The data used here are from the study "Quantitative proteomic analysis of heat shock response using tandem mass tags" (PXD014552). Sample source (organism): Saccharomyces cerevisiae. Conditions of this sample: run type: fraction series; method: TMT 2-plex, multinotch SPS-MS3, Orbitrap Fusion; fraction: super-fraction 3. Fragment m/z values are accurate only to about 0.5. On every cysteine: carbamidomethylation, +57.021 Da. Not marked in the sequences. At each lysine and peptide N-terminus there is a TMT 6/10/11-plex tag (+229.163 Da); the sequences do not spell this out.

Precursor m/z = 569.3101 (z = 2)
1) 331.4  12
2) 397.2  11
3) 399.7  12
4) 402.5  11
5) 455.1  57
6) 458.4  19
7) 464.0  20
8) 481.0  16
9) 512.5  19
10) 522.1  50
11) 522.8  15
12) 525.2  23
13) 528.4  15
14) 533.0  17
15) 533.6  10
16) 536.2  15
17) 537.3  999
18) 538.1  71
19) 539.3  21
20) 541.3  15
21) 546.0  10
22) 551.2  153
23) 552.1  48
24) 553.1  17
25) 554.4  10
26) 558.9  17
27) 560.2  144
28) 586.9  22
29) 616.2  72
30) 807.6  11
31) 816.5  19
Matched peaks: no ion series assigned
What it could be: unknown